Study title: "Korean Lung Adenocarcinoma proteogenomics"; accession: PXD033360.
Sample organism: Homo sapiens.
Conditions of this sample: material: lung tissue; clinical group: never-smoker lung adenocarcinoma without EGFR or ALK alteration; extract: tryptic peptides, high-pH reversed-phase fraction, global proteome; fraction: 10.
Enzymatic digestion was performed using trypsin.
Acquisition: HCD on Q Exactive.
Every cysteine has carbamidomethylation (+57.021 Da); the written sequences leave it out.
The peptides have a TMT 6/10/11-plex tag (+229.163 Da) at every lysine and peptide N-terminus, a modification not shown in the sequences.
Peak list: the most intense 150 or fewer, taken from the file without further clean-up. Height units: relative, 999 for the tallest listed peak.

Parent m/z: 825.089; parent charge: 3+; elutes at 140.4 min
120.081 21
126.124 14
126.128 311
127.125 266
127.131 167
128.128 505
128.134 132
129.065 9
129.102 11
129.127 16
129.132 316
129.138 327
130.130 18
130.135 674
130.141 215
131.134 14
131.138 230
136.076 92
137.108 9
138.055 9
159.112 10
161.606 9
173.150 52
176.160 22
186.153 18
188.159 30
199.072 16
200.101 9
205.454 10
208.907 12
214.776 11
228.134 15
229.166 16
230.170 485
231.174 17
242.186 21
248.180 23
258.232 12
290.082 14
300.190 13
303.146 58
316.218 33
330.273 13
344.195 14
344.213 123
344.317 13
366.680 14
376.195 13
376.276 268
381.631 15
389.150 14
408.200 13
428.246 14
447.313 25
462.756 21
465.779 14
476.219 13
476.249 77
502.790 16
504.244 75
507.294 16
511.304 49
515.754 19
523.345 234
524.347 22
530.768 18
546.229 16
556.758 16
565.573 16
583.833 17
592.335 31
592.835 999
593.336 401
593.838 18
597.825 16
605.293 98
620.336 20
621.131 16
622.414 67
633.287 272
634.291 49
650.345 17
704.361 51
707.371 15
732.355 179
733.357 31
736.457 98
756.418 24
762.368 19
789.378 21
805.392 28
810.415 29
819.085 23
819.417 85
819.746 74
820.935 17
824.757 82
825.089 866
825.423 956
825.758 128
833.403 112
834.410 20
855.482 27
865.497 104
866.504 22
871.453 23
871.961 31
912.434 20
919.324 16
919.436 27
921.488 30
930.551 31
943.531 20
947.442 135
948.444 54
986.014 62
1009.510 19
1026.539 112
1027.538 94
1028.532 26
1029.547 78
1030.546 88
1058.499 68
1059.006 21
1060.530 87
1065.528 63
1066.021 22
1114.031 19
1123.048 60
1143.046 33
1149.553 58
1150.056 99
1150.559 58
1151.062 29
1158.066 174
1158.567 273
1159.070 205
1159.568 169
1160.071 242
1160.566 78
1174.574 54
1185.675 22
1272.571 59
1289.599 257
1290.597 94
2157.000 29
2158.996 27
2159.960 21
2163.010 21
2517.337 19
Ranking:
1. NCEVTNLNDYRENVFK 99%
Mods: only the fixed ones
Elemental formula: C101[13C]8H171N27[15N]2O34S
Theoretical neutral mass: 2472.2473 Da
Explained intensity: 76%
Cleavages seen: 15 of 15
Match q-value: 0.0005
Species: Homo sapiens
Peak identities: 120.081 Imm-F, 126.124 reporter, 126.128 reporter, 127.125 reporter, 127.131 reporter, 128.128 reporter, 128.134 reporter, 129.127 reporter, 129.132 reporter, 129.138 reporter, 130.130 reporter, 130.135 reporter, 130.141 reporter, 131.134 reporter, 131.138 reporter, 136.076 Imm-Y, 228.134 NL internal, 230.170 cleaved tag, 231.174 cleaved tag M+1, 290.082 CE internal, 316.218 a1, 344.213 b1, 376.276 y1, 389.150 CEV internal, 476.249 a2, 502.790 y6-NH3++, 504.244 b2, 511.304 y6++, 523.345 y2, 524.347 y2 M+1, 583.833 y7-H2O++, 592.835 y7++, 593.336 y7++ M+1, 593.838 y7++ M+2, 605.293 a3, 622.414 y3, 633.287 b3, 634.291 b3 M+1, 650.345 y8++, 704.361 a4, 707.371 y9++, 732.355 b4, 733.357 b4 M+1, 736.457 y4, 819.085 parent-H2O+++, 819.417 parent-NH3+++, 819.746 parent-NH3+++ M+1, 820.935 y11++, 825.089 parent+++, 825.423 parent+++ M+1, 825.758 parent+++ M+2, 833.403 b5, 834.410 b5 M+1, 865.497 y5, 866.504 y5 M+1, 871.453 y12++, 871.961 y12++ M+1, 947.442 b6, 948.444 b6 M+1, 1060.530 b7, 1065.528 y15++, 1066.021 y15++ M+1, 1174.574 b8, 1272.571 b9-NH3, 1289.599 b9, 1290.597 b9 M+1